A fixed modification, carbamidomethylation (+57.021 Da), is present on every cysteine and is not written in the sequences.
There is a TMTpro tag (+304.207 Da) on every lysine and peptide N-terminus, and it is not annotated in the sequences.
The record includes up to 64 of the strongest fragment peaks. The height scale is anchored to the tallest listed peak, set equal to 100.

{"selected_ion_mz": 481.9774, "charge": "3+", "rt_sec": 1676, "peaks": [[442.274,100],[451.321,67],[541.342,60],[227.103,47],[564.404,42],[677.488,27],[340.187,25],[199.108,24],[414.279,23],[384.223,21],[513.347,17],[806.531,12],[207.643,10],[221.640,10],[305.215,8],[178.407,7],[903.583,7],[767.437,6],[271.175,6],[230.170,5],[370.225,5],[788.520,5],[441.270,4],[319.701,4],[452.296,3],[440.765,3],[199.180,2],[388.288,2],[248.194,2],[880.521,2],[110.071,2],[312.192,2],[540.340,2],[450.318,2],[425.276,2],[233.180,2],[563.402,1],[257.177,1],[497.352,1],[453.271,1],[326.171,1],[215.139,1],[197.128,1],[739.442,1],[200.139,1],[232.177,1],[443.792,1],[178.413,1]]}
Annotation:
y1: 451.32
y2: 564.40
y3: 677.49
y4: 806.53
y5: 903.58
y5^2+: 452.30
b1: 442.27
b1^2+: 221.64
b2: 541.34
b2^2+: 271.18
b3^2+: 319.70
b4: 767.44
b4^2+: 384.22
b5: 880.52
b5^2+: 440.77
y4-H2O: 788.52
a1: 414.28
a2: 513.35
a4: 739.44
int. VP: 197.13
int. PE-CO: 199.11
int. PE: 227.10
int. VPE: 326.17
int. PEL: 340.19
int. PELI: 453.27
immonium H: 110.07
tag ion: 305.22
Candidate: HVPELIK
Confidence: 99%
Modified residues: only the fixed ones; Precursor error: -0.2 ppm; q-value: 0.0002; From protein: Leucine-rich PPR motif-containing protein, mitochondrial (LRPPRC, P42704); Position in protein: 634-640; Residues whose order the peaks leave open: none

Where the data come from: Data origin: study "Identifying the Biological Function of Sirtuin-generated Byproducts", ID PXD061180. Species: Homo sapiens. Sample conditions: strain: HCT116; material: cell lysate; extract: soluble fraction after 48-58 °C heat gradient; multiplexed treatments: water control, O-acetyl-ADP-ribose, ADP-ribose, nicotinamide, NAD, AMP (1 mM each). Digestion enzyme: trypsin. Note that the data were acquired on Orbitrap Fusion Lumos with HCD fragmentation.